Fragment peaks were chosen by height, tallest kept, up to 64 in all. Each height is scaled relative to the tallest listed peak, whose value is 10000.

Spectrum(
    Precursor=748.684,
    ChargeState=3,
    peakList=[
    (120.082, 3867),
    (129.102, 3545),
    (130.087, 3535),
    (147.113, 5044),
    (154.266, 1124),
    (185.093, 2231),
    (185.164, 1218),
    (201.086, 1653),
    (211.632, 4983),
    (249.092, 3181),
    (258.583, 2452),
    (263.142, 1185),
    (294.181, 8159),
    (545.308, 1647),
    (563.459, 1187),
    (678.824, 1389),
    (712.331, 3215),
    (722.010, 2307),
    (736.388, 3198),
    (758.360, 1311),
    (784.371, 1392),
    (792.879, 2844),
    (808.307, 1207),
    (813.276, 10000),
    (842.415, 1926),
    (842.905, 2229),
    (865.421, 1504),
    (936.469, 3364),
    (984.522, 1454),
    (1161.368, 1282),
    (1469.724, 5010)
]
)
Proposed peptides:
* M(+15.99)ENGIVDLPATLAEALEEFK with a calcium ion in place of two protons (+37.947 Da) (unlocalised) | low, 40%
Neutral mass: 2243.030 Da
Explained peaks:
- 120.08: imm(F)
- 129.10: y1-H2O
- 130.09: y1-NH3
- 147.11: y1
- 201.09: internal AE
- 249.09: a2
- 294.18: y2
- 736.39: y6
- 784.37: y14-NH3 2+
- 792.88: y14 2+
- 813.28: b7
- 842.42: y15 2+
- 936.47: y8

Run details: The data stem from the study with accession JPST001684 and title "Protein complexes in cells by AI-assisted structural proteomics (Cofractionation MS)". Derived from Bacillus subtilis subsp. subtilis str. 168. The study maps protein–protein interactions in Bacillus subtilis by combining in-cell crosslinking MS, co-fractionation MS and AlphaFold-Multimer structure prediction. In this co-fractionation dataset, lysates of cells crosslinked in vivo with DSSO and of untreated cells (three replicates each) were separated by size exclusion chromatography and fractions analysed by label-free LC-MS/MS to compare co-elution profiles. Conditions of this sample: strain: 168. Peptides were produced with trypsin as the protease. Instrument = Q Exactive.